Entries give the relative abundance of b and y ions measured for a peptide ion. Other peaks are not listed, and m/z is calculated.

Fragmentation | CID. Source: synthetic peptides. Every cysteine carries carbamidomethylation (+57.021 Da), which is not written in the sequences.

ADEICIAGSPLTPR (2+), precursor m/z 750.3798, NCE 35
272.17,0.41 y2
316.11,0.05 b3
364.21,0.01 y7^2
373.22,0.32 y3
429.20,0.07 b4
456.27,0.01 y9^2
486.30,0.01 y4
536.28,0.02 y10^2
583.36,1.00 y5
589.23,0.10 b5
592.83,0.05 y11^2
657.35,0.03 y12^2
670.39,0.34 y6
702.31,0.34 b6
727.41,0.98 y7
773.35,0.40 b7
798.45,0.72 y8
830.37,0.23 b8
911.53,0.20 y9
917.40,0.60 b9
1014.46,0.01 b10
1071.56,0.31 y10
1127.54,0.33 b11
1184.65,0.03 y11
1228.59,0.67 b12
1325.64,0.01 b13

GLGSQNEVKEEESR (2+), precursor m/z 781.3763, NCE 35
228.13,0.01 b3
262.15,0.22 y2
315.17,0.02 b4
391.19,0.24 y3
438.72,0.02 y7^2
443.22,0.03 b5
457.24,0.01 b9^2
503.25,0.02 y8^2
520.24,0.61 y4
557.27,0.03 b6
560.27,0.05 y9^2
624.30,0.12 y10^2
649.28,0.67 y5
667.81,0.20 y11^2
686.31,0.10 b7
694.32,0.04 b13^2
696.32,1.00 y12^2
752.87,0.17 y13^2
777.37,0.06 y6
785.38,0.05 b8
876.44,0.71 y7
913.47,0.07 b9
1005.48,0.27 y8
1042.52,0.17 b10
1119.53,0.51 y9
1171.56,0.18 b11
1247.59,0.07 y10
1300.60,0.16 b12
1334.62,0.04 y11
1387.63,0.04 b13
1391.64,0.08 y12

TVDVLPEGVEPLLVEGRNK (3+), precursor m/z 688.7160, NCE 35
201.12,0.01 b2
209.13,0.01 y3^2
261.16,0.01 y2
302.16,0.01 y5^2
316.15,0.04 b3
408.24,0.01 y7^2
415.22,0.05 b4
417.26,0.01 y3
474.28,0.01 y4
513.31,0.01 y9^2
528.30,0.10 b5
577.83,0.01 y10^2
603.32,0.01 y5
625.36,0.01 b6
627.36,0.01 y11^2
655.88,0.02 y12^2
702.39,0.01 y6
720.40,0.01 y13^2
754.40,0.01 b7
768.92,1.00 y14^2
811.42,0.01 b8
815.47,0.01 y7
825.46,0.34 y15^2
875.00,0.10 y16^2
902.50,0.01 b17^2
910.49,0.01 b9
928.56,0.01 y8
932.51,0.86 y17^2
982.05,0.01 y18^2
1025.61,0.01 y9
1039.53,0.01 b10
1136.58,0.01 b11
1154.65,0.01 y10
1249.67,0.01 b12
1253.72,0.01 y11
1310.74,0.01 y12
1362.75,0.01 b13
1439.79,0.01 y13

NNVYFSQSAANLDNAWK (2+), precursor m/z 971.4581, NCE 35
328.16,0.45 b3
333.19,0.23 y2
404.23,0.14 y3
466.24,0.01 y8^2
491.22,0.24 b4
518.27,0.33 y4
545.27,0.03 y10^2
609.30,0.01 y11^2
633.30,0.61 y5
638.29,0.36 b5
652.82,0.01 y12^2
725.33,0.11 b6
726.35,0.04 y13^2
746.38,0.49 y6
853.38,0.19 b7
857.42,0.23 y15^2
860.43,0.97 y7
914.44,0.11 y16^2
931.46,1.00 y8
940.42,0.44 b8
1002.50,0.54 y9
1011.45,0.21 b9
1082.49,0.47 b10
1089.53,0.90 y10
1196.53,0.23 b11
1217.59,0.29 y11
1304.62,0.95 y12
1309.62,0.42 b12
1424.64,0.19 b13
1451.69,0.73 y13
1538.69,0.11 b14
1609.72,0.21 b15
1614.75,0.65 y14
1713.82,0.04 y15
1795.80,0.17 b16

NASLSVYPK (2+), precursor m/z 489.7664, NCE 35
147.11,0.01 y1
186.09,0.28 b2
244.17,0.25 y2
273.12,0.16 b3
297.17,0.01 y5^2
353.71,0.02 y6^2
386.20,0.08 b4
397.23,0.03 y7^2
407.23,0.28 y3
432.74,0.07 y8^2
473.24,0.11 b5
506.30,0.14 y4
572.30,0.07 b6
593.33,0.56 y5
706.41,0.46 y6
735.37,0.19 b7
793.45,1.00 y7
832.42,0.04 b8
864.48,0.02 y8

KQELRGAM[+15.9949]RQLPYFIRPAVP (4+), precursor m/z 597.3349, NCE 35
193.61,0.01 b3^2
215.14,0.01 y2
219.13,0.01 b5^3
238.14,0.01 b6^3
250.15,0.01 b4^2
257.16,0.02 b2
270.17,0.01 y5^2
286.18,0.01 y3
328.20,0.02 b5^2
356.71,0.01 b6^2
383.23,0.02 y4
386.20,0.06 b3
392.23,0.01 b7^2
400.24,0.02 y7^2
405.55,0.01 b10^3
443.25,0.03 b11^3
475.60,0.06 b12^3
481.78,0.02 y8^2
486.29,0.02 y12^3
499.29,0.03 b4
530.30,0.14 y9^2
543.80,0.20 b9^2
578.98,0.04 b14^3
586.84,0.05 y10^2
607.82,0.02 b10^2
616.67,0.06 b15^3
650.87,0.03 y11^2
652.41,0.11 y6
655.39,0.04 b5
664.37,0.06 b11^2
668.70,1.00 b16^3
712.89,0.03 b12^2
728.92,0.06 y12^2
783.45,0.02 b7
794.42,0.12 b13^2
799.48,0.12 y7
802.44,0.03 y13^2
837.96,0.04 y14^2
866.47,0.04 y15^2
867.96,0.04 b14^2
924.50,0.01 b15^2
930.48,0.01 b8
944.52,0.02 y16^2
962.55,0.02 y8
1059.60,0.02 y9
1065.59,0.02 y18^2
1086.58,0.01 b9
1086.60,0.01 b18^2
1129.61,0.01 y19^2
1172.68,0.01 y10
1214.64,0.01 b10
1300.74,0.01 y11
1327.73,0.01 b11
1424.78,0.01 b12

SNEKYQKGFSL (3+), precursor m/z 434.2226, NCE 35
132.10,0.05 y1
202.08,0.11 b2
219.13,0.05 y2
230.11,0.01 b4^2
276.16,0.01 y5^2
311.65,0.02 b5^2
331.12,0.03 b3
340.19,0.02 y6^2
366.20,0.01 y3
375.67,0.05 b6^2
421.72,0.03 y7^2
459.22,0.01 b4
468.23,0.01 b8^2
485.77,0.12 y8^2
541.77,0.14 b9^2
550.29,1.00 y9^2
551.32,0.16 y5
585.28,0.34 b10^2
607.31,0.21 y10^2
622.28,0.01 b5
679.38,0.01 y6
750.34,0.02 b6
842.44,0.01 y7
878.44,0.01 b7
970.54,0.01 y8

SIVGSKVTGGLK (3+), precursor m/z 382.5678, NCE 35
147.11,0.01 y1
159.11,0.01 y3^2
201.12,0.11 b2
238.15,0.01 y5^2
260.20,0.01 y2
286.67,0.01 b6^2
287.68,0.01 y6^2
300.19,0.02 b3
317.22,0.01 y3
336.21,0.01 b7^2
351.73,0.01 y7^2
357.21,0.01 b4
374.24,0.01 y4
395.25,0.01 y8^2
415.24,0.01 b9^2
423.76,0.12 y9^2
443.75,0.01 b10^2
444.25,0.01 b5
473.29,1.00 y10^2
475.29,0.01 y5
500.30,0.01 b11^2
529.83,0.01 y11^2
572.34,0.01 b6
574.36,0.01 y6
671.41,0.01 b7
702.45,0.01 y7
772.46,0.01 b8

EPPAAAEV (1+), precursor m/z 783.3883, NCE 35
247.13,0.02 y2
318.17,0.02 y3
324.16,0.01 b3
389.20,0.09 y4
395.19,0.05 b4
460.24,0.01 y5
466.23,0.16 b5
537.27,0.53 b6
557.29,0.96 y6
654.35,0.04 y7
666.31,1.00 b7